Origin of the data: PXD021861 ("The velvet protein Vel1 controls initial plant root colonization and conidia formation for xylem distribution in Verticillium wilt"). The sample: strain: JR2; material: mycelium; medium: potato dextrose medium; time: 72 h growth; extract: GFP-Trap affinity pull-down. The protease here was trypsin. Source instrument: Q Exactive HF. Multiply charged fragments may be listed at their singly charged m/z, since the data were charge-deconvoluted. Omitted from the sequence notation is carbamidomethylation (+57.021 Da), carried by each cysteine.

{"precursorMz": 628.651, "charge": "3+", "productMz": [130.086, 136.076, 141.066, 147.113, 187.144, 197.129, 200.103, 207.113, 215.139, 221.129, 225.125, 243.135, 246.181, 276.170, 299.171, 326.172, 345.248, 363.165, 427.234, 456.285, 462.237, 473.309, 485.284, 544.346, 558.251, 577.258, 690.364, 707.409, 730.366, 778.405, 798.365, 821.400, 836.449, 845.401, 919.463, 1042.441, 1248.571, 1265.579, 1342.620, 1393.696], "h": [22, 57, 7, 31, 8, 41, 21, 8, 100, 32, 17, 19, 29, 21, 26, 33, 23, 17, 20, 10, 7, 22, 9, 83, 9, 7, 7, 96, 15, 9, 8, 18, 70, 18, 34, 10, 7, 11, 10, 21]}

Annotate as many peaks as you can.
215.139: a2
707.409: y6
544.346: y5
836.449: y7
136.076: immonium Y
326.172: b3-H2O
147.113: y1
246.181: y2
299.171: int. AQV
345.248: y3
130.086: y1-NH3
473.309: y4
200.103: int. AQ
1393.696: y12
276.170: int. FK
243.135: b2
845.401: b7-H2O
821.400: y14^2
363.165: int. YAQ
225.125: b2-H2O
730.366: b6-H2O
456.285: y4-NH3
462.237: int. YAQV
1248.571: y11-NH3

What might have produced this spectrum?
* ELTFKEDGQEYAQVVK | 0.99

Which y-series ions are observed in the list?
y1, y2, y3, y4, y5, y6, y7, y12 and y14.

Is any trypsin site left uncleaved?
1 found, after K5.

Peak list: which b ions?
b2.

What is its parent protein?
Eukaryotic translation initiation factor 1A (BJF96_g3786, A0A2J8CMQ3), residues 25 to 40.